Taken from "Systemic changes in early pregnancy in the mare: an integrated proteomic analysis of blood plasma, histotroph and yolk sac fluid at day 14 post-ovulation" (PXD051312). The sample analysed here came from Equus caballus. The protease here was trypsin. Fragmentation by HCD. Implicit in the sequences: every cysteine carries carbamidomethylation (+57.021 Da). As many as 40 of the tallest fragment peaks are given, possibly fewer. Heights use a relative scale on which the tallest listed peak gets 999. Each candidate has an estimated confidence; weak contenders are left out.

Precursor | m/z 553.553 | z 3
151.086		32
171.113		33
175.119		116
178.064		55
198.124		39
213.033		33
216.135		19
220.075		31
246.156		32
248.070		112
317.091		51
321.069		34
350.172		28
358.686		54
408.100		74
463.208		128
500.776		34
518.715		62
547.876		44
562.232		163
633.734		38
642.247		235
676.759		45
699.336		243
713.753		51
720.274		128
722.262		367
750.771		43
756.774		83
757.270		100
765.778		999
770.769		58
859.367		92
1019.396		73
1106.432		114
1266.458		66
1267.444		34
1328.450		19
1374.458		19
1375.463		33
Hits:
* KSCCSCCPRGCAR (confidence 99%)
Modified residues: only the fixed ones
Elemental formula: C59H103N25O21S5
Matched intensity: 85%
Organism: Equus caballus
Measured neutral mass: 1657.637 Da
Order not shown by the fragments: P8-R9, G10-C11
Annotated peaks:
  765.778 y12++
  722.262 y11++
  699.336 y6-NH3
  642.247 y10++
  562.232 y9++
  463.208 y4
  175.119 y1
  1106.432 y9-NH3
  248.070 internal-SC
  757.270 y12-NH3++
  859.367 y7-NH3
  756.774 y12-H2O++
  408.100 internal-SCC
  1019.396 y8-NH3
  1266.458 y10-NH3
  518.715 y8++
  358.686 y6++
  713.753 y11-NH3++
  547.876 parent-NH3+++
  198.124 b2-H2O
  633.734 y10-NH3++
  321.069 internal-CC
  246.156 y2
  220.075 internal-SC-CO
  350.172 y6-NH3++
  216.135 b2